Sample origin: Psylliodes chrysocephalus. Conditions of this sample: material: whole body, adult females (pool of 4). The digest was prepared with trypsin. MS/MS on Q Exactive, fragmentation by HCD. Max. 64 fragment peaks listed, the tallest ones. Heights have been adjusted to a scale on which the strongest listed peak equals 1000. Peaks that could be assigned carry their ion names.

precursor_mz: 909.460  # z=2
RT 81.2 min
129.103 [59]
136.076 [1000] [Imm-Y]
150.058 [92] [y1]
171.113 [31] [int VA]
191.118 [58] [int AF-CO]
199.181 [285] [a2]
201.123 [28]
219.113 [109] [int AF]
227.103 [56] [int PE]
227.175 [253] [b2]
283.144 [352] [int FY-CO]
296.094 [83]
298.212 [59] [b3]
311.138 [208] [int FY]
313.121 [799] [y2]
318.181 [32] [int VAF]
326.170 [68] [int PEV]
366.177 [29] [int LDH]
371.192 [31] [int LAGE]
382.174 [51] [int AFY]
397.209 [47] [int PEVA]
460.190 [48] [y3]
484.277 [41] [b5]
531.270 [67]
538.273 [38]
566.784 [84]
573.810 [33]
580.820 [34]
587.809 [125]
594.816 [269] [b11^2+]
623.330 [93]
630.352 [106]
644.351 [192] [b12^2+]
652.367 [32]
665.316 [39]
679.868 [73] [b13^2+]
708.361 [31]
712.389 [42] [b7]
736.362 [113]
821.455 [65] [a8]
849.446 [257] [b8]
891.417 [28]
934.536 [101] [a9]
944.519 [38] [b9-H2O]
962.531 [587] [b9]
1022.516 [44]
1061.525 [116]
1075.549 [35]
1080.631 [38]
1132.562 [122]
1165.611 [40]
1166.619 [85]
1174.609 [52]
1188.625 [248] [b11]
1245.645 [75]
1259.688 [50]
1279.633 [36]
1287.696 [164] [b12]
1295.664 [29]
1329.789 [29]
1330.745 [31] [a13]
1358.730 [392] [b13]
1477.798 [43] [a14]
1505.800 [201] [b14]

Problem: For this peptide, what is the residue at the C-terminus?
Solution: It is methionine (M).

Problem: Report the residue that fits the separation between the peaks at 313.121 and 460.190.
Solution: Delta = 147.069; match: phenylalanine (F) (residue mass 147.068).

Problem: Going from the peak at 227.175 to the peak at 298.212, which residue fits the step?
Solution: With a residue mass of 71.037, alanine (A) matches the gap of 71.037.

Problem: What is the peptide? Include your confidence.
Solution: ILAGELDHLPEVAFYM
Confidence in the match: 0.99
Alternative assignments: -

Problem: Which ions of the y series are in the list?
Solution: y1, y2 and y3.